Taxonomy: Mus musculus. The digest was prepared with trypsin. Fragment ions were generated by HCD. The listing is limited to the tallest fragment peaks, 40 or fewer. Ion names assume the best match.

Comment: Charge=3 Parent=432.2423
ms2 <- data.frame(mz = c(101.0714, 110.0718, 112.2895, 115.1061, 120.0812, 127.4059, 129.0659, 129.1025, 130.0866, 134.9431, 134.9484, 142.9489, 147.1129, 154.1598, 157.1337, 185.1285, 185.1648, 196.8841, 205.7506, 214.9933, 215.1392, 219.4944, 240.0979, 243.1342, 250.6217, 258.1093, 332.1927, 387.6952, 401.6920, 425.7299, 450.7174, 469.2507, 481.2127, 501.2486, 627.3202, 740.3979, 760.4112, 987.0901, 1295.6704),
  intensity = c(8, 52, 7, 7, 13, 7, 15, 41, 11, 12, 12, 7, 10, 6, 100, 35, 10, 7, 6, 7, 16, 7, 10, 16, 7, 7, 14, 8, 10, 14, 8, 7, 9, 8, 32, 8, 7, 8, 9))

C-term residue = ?
Lysine, i.e. K.

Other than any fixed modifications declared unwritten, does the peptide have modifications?
No modifications to list.

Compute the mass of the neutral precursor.
1293.705 Da. Working: subtract the proton mass 1.00728 from the m/z, then multiply by 3.

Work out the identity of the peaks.
ion	m/z
immonium Q	101.07
immonium H	110.07
y1-H2O	129.10
y1-NH3	130.09
y1	147.11
a2	157.13
b2	185.13
int. LE-CO	215.14
int. EQ-H2O	240.10
int. LE	243.13
int. EQ	258.11
y3	332.19
y8-H2O++	425.73
y4	469.25
y6	627.32
y7	740.40

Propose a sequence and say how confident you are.
AILEQISAHGQK (almost certain, 99%)

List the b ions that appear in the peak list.
b2.

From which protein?
Protein FAM83H (Fam83h, Q148V8), residues 1074 to 1085.